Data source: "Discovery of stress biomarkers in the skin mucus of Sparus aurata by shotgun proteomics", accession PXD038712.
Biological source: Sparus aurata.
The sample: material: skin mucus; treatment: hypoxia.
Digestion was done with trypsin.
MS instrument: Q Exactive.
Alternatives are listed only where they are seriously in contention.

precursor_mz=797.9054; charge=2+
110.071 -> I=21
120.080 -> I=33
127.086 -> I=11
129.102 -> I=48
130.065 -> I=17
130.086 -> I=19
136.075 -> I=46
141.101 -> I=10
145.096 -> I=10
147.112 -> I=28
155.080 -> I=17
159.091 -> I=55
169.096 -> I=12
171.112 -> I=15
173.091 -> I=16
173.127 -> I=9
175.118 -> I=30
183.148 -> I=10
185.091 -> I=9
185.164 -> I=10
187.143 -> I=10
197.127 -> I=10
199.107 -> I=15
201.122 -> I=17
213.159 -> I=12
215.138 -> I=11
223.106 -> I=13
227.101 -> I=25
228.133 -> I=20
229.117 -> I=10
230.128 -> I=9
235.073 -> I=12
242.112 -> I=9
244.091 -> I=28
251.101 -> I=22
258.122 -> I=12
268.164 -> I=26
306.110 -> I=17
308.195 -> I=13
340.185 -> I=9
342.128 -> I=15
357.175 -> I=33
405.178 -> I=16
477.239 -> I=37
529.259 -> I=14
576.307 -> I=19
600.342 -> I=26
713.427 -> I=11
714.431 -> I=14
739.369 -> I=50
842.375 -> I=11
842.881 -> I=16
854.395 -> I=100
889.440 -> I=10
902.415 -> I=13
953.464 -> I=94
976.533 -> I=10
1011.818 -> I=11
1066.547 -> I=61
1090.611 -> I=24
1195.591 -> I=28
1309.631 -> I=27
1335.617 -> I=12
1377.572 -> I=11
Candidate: ATLNELVDYVSTNR (very high)
Bond coverage: 10 of 13
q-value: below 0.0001
Observed mass: 1593.796 Da
Marked peaks: 854.40 -> y7 | 953.46 -> y8 | 1066.55 -> y9 | 739.37 -> y6 | 136.08 -> imm(Y) | 477.24 -> y4 | 357.18 -> int. LNE | 175.12 -> y1 | 1195.59 -> y10 | 244.09 -> int. NE | 1309.63 -> y11 | 268.16 -> b3-18 | 228.13 -> int. LN | 576.31 -> y5 | 155.08 -> b2-18 | 173.09 -> b2 | 529.26 -> b5 | 213.16 -> int. LV | 215.14 -> int. TL | 187.14 -> int. TL-28 | 197.13 -> int. TL-18 | 145.10 -> a2 | 185.16 -> int. LV-28